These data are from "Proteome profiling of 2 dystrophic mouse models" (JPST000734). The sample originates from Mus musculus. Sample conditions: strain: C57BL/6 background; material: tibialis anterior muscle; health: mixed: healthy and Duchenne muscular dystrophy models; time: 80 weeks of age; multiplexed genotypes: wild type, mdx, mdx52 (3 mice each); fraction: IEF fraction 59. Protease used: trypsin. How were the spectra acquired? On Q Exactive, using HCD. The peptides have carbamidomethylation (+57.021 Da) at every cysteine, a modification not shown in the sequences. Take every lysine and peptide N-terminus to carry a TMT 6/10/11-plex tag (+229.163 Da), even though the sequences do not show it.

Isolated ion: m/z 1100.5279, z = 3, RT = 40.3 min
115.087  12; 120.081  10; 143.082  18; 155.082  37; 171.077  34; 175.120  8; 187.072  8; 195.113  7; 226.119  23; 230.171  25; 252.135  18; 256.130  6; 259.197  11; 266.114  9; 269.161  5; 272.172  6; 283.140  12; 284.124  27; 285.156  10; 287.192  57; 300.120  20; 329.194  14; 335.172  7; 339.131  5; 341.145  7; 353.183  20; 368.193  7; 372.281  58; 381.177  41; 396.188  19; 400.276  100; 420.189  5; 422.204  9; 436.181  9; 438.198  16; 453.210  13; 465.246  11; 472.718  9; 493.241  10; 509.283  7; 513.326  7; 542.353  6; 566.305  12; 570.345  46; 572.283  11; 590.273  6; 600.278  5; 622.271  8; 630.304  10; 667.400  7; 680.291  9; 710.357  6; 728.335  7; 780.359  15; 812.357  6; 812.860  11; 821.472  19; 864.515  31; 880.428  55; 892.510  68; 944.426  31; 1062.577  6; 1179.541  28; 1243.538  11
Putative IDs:
  GLP[Oxidation]GPPGAP[Oxidation]GPQGFQGPPGEP[Oxidation]GEP[Oxidation]GGSGPM[Oxidation]GPR 0.35
Precursor neutral mass: 3298.562 Da
Ion assignments: imm F (120.081) | internal P[Oxidation]G-28 (143.082) | internal GP (155.082) | internal P[Oxidation]G (171.077) | y1 (175.120) | internal GE (187.072) | internal PP (195.113) | internal PQ (226.119) | tag ion (230.171) | internal GPP (252.135) | a1 (259.197) | internal PGE-18 (266.114) | y2 (272.172) | internal GPQ (283.140) | internal PGE (284.124) | b1 (287.192) | internal GEP[Oxidation] (300.120) | y3 (329.194) | a2 (372.281) | internal PPGE (381.177) | internal P[Oxidation]GPQ (396.188) | b2 (400.276) | internal P[Oxidation]GPPG (422.204) | internal P[Oxidation]GPQG (453.210) | y10^2 (472.718) | internal P[Oxidation]GPPGA (493.241) | y5-64 (509.283) | b3 (513.326) | a4 (542.353) | y6-64 (566.305) | b4 (570.345) | y13-64^2 (590.273) | internal P[Oxidation]GPQGF (600.278) | y13^2 (622.271) | y6 (630.304) | b5 (667.400) | y8-64 (710.357) | y17-64^2 (780.359) | y17^2 (812.357) | b7 (821.472) | a8 (864.515) | y10-64 (880.428) | b8 (892.510) | y10 (944.426) | b10 (1062.577) | y13-64 (1179.541) | y13 (1243.538)